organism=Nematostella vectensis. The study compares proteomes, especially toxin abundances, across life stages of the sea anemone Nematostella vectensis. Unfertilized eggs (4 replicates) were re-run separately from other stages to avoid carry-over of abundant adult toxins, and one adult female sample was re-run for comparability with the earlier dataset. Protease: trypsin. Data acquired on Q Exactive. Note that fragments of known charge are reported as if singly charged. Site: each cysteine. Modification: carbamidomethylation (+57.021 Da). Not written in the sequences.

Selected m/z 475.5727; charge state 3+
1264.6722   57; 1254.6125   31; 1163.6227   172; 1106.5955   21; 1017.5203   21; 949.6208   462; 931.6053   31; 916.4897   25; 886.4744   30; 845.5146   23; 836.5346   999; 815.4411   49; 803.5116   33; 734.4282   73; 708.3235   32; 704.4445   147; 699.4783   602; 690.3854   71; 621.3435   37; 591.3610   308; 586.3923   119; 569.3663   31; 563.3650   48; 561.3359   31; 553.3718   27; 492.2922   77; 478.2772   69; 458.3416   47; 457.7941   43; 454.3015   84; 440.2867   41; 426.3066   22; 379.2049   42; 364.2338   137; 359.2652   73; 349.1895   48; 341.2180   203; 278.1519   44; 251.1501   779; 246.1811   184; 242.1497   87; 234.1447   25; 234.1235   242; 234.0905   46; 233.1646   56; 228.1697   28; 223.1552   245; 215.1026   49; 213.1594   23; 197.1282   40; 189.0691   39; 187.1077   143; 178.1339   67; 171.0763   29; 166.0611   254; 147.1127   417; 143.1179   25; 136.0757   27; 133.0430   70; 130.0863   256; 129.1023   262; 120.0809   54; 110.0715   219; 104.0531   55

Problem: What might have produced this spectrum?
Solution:
1. CTGYRPILDAMK | 99%

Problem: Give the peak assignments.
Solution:
104.0531	imm. M
129.1023	y1-H2O
130.0863	y1-NH3
133.0430	a1
136.0757	imm. Y
147.1127	y1
234.0905	a2
278.1519	y2
349.1895	y3
690.3854	y6
1106.5955	y9
1163.6227	y10
1264.6722	y11

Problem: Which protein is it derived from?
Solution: FAD-binding PCMH-type domain-containing protein (NEMVEDRAFT_v1g50036, A7RU77), residues 115 to 126; the same sequence is also encoded elsewhere (other genes: 1).

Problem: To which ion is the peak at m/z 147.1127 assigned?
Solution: The peak at m/z 147.1127 is assigned to y1, which represents the last residue (K), charge 1+.